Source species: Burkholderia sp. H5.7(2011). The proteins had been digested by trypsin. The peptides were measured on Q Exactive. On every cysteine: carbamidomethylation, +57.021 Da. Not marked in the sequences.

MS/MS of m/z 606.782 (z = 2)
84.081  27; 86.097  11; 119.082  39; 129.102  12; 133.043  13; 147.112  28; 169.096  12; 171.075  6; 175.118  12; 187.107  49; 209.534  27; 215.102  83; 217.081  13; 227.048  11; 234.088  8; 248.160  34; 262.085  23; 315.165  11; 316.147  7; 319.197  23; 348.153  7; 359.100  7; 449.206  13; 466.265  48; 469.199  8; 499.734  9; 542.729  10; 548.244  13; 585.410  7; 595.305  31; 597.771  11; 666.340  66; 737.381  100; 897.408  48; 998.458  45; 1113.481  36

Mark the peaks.
84.081 imm. K-NH3, 129.102 y1-H2O, 133.043 imm. C(cam), 147.112 y1, 187.107 a2, 215.102 b2, 217.081 int(DT), 234.088 int(TC-CO), 248.160 y2, 262.085 int(TC), 316.147 b3, 319.197 y3, 348.153 int(AEF), 449.206 y8++, 466.265 y4, 499.734 y9++, 548.244 y10-H2O++, 595.305 y5, 597.771 precursor-H2O++, 666.340 y6, 737.381 y7, 897.408 y8, 998.458 y9, 1113.481 y10

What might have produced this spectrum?
VDTCAAEFATK
Assignment confidence: 0.99

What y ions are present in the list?
y1, y2, y3, y4, y5, y6, y7, y8, y9 and y10.